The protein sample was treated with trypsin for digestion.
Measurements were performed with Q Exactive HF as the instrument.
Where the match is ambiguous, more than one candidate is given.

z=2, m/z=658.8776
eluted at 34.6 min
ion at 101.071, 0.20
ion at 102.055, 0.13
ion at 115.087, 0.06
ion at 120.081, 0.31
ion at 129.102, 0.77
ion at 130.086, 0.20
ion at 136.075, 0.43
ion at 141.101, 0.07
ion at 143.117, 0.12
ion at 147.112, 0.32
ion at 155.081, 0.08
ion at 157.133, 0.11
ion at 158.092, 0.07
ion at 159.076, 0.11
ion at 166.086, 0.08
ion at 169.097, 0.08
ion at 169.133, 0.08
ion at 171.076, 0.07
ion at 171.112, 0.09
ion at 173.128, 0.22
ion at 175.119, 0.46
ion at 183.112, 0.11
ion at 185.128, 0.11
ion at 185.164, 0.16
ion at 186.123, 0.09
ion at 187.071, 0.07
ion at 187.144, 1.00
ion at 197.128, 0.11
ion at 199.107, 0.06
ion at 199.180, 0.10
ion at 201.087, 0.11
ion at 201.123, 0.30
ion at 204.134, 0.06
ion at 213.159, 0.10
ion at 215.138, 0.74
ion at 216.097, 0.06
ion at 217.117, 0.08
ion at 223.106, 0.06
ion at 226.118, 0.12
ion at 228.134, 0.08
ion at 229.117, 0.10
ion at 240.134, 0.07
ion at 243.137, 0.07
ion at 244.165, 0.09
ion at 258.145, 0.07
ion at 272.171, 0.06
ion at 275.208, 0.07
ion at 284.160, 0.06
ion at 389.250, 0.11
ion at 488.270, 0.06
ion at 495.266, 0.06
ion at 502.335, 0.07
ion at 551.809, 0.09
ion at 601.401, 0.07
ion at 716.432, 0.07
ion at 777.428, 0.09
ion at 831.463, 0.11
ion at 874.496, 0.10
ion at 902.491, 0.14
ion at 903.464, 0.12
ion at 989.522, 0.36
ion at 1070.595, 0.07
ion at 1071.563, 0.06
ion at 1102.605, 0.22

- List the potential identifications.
  1. TLLSADDVLNKK | 99%

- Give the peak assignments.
  * 129.102 = y1-H2O
* 130.086 = y1-NH3
* 147.112 = y1
* 187.144 = a2
* 197.128 = b2-H2O
* 215.138 = b2
* 275.208 = y2
* 389.250 = y3
* 495.266 = y9^2
* 502.335 = y4
* 551.809 = y10^2
* 601.401 = y5
* 716.432 = y6
* 831.463 = y7
* 902.491 = y8
* 989.522 = y9
* 1102.605 = y10

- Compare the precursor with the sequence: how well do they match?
  theoretical_mz=658.8746; error=+4.5 ppm.